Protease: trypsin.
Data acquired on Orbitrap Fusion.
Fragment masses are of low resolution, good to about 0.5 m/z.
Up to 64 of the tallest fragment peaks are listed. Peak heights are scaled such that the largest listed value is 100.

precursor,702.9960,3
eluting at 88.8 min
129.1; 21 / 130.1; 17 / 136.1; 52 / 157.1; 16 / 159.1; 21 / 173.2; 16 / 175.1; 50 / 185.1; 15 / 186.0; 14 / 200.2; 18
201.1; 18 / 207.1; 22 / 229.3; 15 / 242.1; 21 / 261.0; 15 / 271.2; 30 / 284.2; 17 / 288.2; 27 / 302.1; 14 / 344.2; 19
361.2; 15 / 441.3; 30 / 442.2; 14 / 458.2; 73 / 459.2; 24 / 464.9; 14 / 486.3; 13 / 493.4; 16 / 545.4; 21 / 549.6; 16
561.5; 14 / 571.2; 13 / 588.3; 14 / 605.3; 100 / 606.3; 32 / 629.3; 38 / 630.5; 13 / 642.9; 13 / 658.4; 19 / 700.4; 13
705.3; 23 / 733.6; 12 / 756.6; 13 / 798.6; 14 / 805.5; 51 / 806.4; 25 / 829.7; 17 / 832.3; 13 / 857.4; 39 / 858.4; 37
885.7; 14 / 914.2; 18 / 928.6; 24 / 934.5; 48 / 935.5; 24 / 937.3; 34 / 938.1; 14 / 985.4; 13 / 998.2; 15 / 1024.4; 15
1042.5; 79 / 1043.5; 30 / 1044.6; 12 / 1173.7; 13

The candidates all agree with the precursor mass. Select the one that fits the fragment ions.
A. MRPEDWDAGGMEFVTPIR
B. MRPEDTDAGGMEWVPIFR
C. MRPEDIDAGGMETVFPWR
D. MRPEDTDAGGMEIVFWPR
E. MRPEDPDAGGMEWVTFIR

C

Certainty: confident, 99%
Peaks accounted for:
mz,ion
159.1,imm(W)
175.1,y1
288.2,b2
344.2,y2-NH3
361.2,y2
441.3,y3-NH3
458.2,y3
459.2,y3 13C
464.9,b8++
486.3,a4
493.4,b9++
588.3,y4-NH3
605.3,y4
606.3,y4 13C
629.3,b5
630.5,b5 13C
642.9,b12-H2O++
805.5,y6
806.4,y6 13C
857.4,b7
928.6,b8
934.5,y7
935.5,y7 13C
985.4,b9
1042.5,b10
1043.5,b10 13C